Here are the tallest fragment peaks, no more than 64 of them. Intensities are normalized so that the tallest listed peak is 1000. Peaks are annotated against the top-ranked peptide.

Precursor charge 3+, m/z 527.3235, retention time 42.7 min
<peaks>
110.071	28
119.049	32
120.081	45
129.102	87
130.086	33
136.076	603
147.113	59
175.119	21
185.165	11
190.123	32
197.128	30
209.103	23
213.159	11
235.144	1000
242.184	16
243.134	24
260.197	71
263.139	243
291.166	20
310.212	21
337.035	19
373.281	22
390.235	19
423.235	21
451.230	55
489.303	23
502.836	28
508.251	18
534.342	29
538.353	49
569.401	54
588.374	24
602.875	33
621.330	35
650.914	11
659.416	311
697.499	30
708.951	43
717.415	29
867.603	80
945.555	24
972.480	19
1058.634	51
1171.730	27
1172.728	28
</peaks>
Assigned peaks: y1 +K = 147.113; y2 +L = 260.197; y3 +I = 373.281; y5 +PV = 569.401; y6 +K = 697.499; y8 +GL = 867.603; y9 2+ +H = 502.836; y10 2+ +A = 538.353; y11 2+ +E = 602.875; y12 2+ +L = 659.416; y13 2+ +V = 708.951; b2 +YV = 263.139; y1-H2O = 129.102; y1-NH3 = 130.086; y2-H2O = 242.184; a2 = 235.144; internal VL-CO = 185.165; internal PV = 197.128; internal AH = 209.103; internal VL = 213.159; internal LE = 243.134; internal PVI = 310.212; internal LEAH = 451.230; imm(H) = 110.071; imm(Y) = 136.076
Interpretation: YVLEAHGLKPVILK (0.99)
Calculated mass: 1578.9497 Da; Matched intensity: 85%; Neutral mass: 1578.949 Da

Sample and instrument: The biological source of the sample is Homo sapiens. Protease for the digest: trypsin. Fragmentation used: HCD.